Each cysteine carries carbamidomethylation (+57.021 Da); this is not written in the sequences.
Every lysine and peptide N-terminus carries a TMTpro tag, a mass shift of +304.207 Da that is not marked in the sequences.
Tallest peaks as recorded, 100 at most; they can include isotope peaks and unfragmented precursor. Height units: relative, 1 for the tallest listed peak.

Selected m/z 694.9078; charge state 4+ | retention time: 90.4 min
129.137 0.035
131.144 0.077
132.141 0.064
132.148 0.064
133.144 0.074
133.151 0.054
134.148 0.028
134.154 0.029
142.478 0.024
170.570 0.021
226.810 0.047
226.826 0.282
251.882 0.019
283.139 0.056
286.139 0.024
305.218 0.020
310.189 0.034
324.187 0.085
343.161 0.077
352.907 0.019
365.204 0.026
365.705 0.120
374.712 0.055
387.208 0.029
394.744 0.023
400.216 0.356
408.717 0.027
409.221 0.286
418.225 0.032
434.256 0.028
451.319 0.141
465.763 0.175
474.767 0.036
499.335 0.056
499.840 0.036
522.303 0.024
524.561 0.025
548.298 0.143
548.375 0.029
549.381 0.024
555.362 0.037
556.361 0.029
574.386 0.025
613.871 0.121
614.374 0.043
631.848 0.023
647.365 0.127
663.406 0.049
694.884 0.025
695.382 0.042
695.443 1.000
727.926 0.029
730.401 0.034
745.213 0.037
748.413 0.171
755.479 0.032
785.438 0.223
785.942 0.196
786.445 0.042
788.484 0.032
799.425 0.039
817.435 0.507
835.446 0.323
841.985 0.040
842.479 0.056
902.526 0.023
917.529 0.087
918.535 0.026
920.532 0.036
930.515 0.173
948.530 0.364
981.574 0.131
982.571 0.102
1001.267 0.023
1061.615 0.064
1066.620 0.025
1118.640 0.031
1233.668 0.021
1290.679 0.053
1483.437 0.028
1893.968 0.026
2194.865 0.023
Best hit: FKLNDVEDILPESLPLGIR
Est. probability: 0.90
Modifications: only the fixed ones
Calculated monoisotopic mass: 2775.6032 Da
Matched intensity: 22%
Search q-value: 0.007
Neutral mass: 2775.602 Da
Residues whose order the peaks leave open: F1-L3, N4-D5, P11-E12, S13-L14, P15-R19
Marked peaks:
129.14,tag reporter
131.14,tag reporter
132.14,tag reporter
132.15,tag reporter
133.14,tag reporter
133.15,tag reporter
134.15,tag reporter
134.15,tag reporter
434.26,y8-NH3++
499.34,b3++
499.84,b3++ iso1
555.36,y5
613.87,b5++
614.37,b5++ iso1
663.41,b6++
727.93,b7++
755.48,y7
785.44,b8++
785.94,b8++ iso1
786.45,b8++ iso2
841.99,b9++
981.57,y9
982.57,y9 iso1

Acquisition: Digestion of the proteins employed trypsin. Spectra from Orbitrap Fusion Lumos.